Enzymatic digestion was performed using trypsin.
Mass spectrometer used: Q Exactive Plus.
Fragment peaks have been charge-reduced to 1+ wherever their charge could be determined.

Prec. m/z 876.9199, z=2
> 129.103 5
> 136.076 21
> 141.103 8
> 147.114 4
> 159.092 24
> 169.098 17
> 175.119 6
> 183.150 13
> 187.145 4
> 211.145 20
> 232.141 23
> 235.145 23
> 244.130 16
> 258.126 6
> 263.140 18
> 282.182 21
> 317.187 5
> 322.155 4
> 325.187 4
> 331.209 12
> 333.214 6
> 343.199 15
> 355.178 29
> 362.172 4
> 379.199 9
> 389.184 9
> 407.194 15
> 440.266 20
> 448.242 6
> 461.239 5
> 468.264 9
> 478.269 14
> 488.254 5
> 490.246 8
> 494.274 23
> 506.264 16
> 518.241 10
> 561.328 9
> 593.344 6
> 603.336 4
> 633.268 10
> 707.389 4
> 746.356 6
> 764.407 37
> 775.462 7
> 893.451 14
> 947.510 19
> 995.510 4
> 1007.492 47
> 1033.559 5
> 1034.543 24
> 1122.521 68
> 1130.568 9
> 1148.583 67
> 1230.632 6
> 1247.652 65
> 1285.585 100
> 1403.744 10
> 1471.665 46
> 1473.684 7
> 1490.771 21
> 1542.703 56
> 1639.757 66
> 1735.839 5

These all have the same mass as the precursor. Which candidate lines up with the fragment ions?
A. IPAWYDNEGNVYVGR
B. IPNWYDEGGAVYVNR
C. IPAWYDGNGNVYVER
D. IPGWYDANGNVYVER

Pick A, IPAWYDNEGNVYVGR.

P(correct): 0.99
Fragment matches:
- Imm-Y, 136.076
- int PA-28, 141.103
- Imm-W, 159.092
- int PA, 169.098
- y1, 175.119
- a2, 183.150
- b2, 211.145
- y2, 232.141
- int VY-28, 235.145
- int AW, 258.126
- int VY, 263.140
- b3, 282.182
- y3, 331.209
- int PAW, 355.178
- a4, 440.266
- b4, 468.264
- y4, 494.274
- int PAWY, 518.241
- y5, 593.344
- int PAWYD, 633.268
- y6, 707.389
- b6, 746.356
- y7, 764.407
- y8, 893.451
- y9, 1007.492
- y10, 1122.521
- y11, 1285.585
- y12, 1471.665
- y13, 1542.703
- y14, 1639.757